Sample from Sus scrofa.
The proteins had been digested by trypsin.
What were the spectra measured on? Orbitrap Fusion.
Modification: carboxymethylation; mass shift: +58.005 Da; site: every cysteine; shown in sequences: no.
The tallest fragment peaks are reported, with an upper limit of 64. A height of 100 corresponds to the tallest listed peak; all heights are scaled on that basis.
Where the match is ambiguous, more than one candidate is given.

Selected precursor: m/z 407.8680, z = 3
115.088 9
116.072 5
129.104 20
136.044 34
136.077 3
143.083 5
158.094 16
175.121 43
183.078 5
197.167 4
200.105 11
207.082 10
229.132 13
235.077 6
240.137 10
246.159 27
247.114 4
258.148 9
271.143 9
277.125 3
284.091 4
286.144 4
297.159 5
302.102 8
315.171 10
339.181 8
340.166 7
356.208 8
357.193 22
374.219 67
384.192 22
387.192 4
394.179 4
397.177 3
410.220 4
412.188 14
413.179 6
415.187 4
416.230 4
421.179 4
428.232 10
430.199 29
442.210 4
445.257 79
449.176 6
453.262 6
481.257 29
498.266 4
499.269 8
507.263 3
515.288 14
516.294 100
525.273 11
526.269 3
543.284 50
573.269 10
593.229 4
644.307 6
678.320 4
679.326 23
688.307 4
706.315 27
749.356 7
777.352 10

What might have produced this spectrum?
1) KEGDLM(diox)AAQAR, probability 90%

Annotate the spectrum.
115.088: int(AA-CO), 143.083: int(AA), 158.094: y1-NH3, 175.121: y1, 200.105: int(AQ), 207.082: int(M(diox)A-CO), 229.132: y2-NH3, 235.077: int(M(diox)A), 240.137: b2-H2O, 246.159: y2, 258.148: b2, 271.143: int(AAQ), 277.125: int(LM(diox)), 284.091: int(EGD-H2O), 286.144: int(GDL), 297.159: b3-H2O, 302.102: int(EGD), 315.171: b3, 340.166: y6²⁺, 356.208: y3-H2O, 357.193: y3-NH3, 374.219: y3, 412.188: b4-H2O, 415.187: int(EGDL), 428.232: y4-NH3, 430.199: b4, 445.257: y4, 449.176: int(GDLM(diox)), 499.269: y5-NH3, 515.288: a5, 516.294: y5, 525.273: b5-H2O, 543.284: b5, 678.320: a6, 679.326: y6, 688.307: b6-H2O, 706.315: b6, 749.356: a7, 777.352: b7

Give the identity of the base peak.
m/z 516.294 is assigned as y5, that is, the last 5 residues (AAQAR), charge 1+.